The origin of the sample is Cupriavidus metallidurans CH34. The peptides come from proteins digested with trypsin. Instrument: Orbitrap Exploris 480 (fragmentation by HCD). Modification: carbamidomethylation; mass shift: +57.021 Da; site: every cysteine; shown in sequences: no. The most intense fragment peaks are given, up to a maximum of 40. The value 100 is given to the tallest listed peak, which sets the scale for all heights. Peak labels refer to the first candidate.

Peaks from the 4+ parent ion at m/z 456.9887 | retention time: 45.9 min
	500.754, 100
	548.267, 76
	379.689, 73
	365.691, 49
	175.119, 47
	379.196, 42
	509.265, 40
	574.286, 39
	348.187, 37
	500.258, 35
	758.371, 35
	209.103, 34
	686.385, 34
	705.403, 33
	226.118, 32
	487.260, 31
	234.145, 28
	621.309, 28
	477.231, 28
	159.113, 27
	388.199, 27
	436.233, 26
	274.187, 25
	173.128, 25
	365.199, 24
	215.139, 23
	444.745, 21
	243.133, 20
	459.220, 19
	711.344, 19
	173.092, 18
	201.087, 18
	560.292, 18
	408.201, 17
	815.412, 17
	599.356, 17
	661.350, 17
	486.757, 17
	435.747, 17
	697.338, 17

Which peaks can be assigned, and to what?
ion	m/z
y2	234.145
y3	348.187
y4	477.231
y5	548.267
y6	661.350
b7 2+	388.199
b8 2+	444.745
b9 2+	509.265
y4-H2O	459.220
b6-NH3	621.309
b7-NH3	758.371
b7-H2O 2+	379.196
b7-NH3 2+	379.689
b8-NH3 2+	436.233
b9-H2O 2+	500.258
b9-NH3 2+	500.754
b10-NH3 2+	574.286
int AE-CO	173.092
int AE	201.087
int AH	209.103
int LE-CO	215.139
int LE	243.133

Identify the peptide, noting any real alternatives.
QANRPAHLEFLAENSK
How sure: 99%
Other possibilities: none in contention

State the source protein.
YCII-related domain-containing protein (Rmet_4679, Q1LE85), residues 18 to 33.